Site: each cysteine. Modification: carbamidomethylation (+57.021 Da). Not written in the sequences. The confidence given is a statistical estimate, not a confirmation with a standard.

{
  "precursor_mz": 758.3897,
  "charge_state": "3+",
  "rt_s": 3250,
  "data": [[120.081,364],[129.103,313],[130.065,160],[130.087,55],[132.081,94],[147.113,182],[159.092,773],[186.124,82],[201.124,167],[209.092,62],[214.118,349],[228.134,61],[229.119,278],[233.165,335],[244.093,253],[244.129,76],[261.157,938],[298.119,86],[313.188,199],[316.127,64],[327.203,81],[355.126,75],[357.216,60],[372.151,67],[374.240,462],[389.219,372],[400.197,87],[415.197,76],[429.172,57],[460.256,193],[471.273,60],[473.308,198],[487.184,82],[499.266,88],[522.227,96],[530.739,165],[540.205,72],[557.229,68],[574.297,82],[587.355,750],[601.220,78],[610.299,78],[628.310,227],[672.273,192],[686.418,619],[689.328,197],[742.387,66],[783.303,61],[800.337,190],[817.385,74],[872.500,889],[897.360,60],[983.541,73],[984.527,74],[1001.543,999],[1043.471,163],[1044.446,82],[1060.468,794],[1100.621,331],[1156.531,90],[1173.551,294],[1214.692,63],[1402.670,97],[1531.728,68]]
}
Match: FLQANDQQDLVEWVNVLNK (99%)
Calculated monoisotopic mass: 2272.1488 Da
Precursor error: -0.7 ppm
Explained intensity: 83%
Bonds covered: 15 of 18
From protein: Pleckstrin homology domain-containing family A member 1 (PLEKHA1, Q9HB21)
Annotated peaks:
y1 147.113
y3 374.240
y4 473.308
y5 587.355
y6 686.418
y7 872.500
y8 1001.543
y9 1100.621
b2 261.157
b3 389.219
b4 460.256
b5 574.297
b6 689.328
b7 817.385
b9 1060.468
b10 1173.551
y1-H2O 129.103
y1-NH3 130.087
y2-NH3 244.129
y3-NH3 357.216
y8-H2O 983.541
y8-NH3 984.527
b10-NH3 1156.531
a2 233.165
internal VN-CO 186.124
internal DL-CO 201.124
internal VN 214.118
internal LN 228.134
internal DL 229.119
internal DQ 244.093
internal EW-H2O 298.119
internal LQA 313.188
internal EW 316.127
internal NVL 327.203
internal DQQ 372.151
internal WVN 400.197
internal VEW 415.197
internal QAND 429.172
internal WVNV 499.266
imm. F 120.081
imm. W 159.092

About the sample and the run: Derived from Homo sapiens. Fragmentation method: HCD.